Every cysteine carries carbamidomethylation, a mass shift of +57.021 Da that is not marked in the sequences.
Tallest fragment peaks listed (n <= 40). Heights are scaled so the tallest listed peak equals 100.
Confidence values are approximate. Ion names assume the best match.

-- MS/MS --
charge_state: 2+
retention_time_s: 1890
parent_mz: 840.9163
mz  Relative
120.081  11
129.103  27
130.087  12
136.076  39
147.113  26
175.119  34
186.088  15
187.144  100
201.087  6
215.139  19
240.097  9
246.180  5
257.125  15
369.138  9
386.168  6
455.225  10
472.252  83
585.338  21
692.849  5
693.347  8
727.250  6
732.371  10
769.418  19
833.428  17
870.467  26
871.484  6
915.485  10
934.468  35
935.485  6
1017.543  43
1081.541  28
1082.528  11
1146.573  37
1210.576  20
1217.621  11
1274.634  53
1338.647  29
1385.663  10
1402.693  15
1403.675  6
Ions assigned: 175.119 -> y1; 472.252 -> y4; 585.338 -> y5; 732.371 -> y6; 833.428 -> y7; 934.468 -> y8; 1081.541 -> y9; 1210.576 -> y10; 1338.647 -> y12; 215.139 -> b2; 455.225 -> y4-NH3; 769.418 -> y7-CH4SO; 870.467 -> y8-CH4SO; 1017.543 -> y9-CH4SO; 1217.621 -> y11-CH4SO; 1274.634 -> y12-CH4SO; 1402.693 -> y13-CH4SO; 187.144 -> a2; 186.088 -> internal-QG; 201.087 -> internal-AE; 257.125 -> internal-QGA; 386.168 -> internal-QGAE; 120.081 -> Imm-F
Leading candidate: TIQGAEFTTM[Oxidation]LPAER - 99%
Mods: oxidation on M10
Monoisotopic mass: 1679.8189 Da
Mass error: -0.5 ppm
Intensity explained: 73%
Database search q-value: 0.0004
Neutral mass: 1679.818 Da

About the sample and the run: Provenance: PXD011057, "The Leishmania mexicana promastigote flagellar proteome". Material from Leishmania mexicana MHOM/GT/2001/U1103 was analysed. The study defines the protein composition of the Leishmania mexicana promastigote flagellum. Promastigotes were deflagellated by calcium shock and mechanical shearing; isolated flagella and deflagellated cell bodies were each split into detergent-soluble and detergent-insoluble fractions, and the four fractions were compared by label-free spectral index quantitation (SINQ) to find proteins enriched in each. Experimental condition: run type: fraction series; time: promastigote stage; material: deflagellated cell bodies; extract: detergent-soluble (1% octylglucoside supernatant); fraction: gel slice 3. Protein cleavage by trypsin. Instrument | Q Exactive.